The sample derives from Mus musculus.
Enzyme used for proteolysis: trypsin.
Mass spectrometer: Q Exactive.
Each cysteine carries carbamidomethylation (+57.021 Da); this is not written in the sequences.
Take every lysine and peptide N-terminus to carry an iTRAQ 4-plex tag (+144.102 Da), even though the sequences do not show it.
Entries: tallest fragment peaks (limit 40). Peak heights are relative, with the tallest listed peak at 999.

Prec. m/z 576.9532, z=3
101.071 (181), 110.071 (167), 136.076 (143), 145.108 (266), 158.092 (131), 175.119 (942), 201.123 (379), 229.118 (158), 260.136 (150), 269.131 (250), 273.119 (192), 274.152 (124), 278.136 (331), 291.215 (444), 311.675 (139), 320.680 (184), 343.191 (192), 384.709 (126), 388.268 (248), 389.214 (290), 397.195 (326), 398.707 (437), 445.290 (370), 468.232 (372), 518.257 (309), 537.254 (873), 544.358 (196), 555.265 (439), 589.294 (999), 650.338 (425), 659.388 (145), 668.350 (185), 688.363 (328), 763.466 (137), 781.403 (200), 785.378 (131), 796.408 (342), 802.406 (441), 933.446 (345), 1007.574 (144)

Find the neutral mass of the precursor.
1727.838 Da, where the mass equals 3 times (m/z − 1.00728).

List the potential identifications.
{"DHASIQMNVAEVDR": 0.99}

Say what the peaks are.
y5+ = 589.294; y1+ = 175.119; b4-H2O+ = 537.254; y7+ = 802.406; b4+ = 555.265; b6++ = 398.707; b5-H2O+ = 650.338; SI internal = 201.123; b3+ = 468.232; y8+ = 933.446; b6+ = 796.408; b4++ = 278.136; y6+ = 688.363; b2+ = 397.195; y4+ = 518.257; y3+ = 389.214; tag ion = 145.108; b4-H2O++ = 269.131; y2-NH3+ = 273.119; b5+ = 668.350; immonium Q = 101.071; immonium H = 110.071; EV internal = 229.118; b1+ = 260.136; y7-NH3+ = 785.378; y1-NH3+ = 158.092

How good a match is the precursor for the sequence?
By calculation the m/z is 576.9534, which means an error of -0.3 ppm.

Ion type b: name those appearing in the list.
b1, b2, b3, b4, b5 and b6.

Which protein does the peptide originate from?
Small ribosomal subunit protein eS21 (Rps21, Q9CQR2), residues 28 to 41; number of other genes with the same peptide: 1.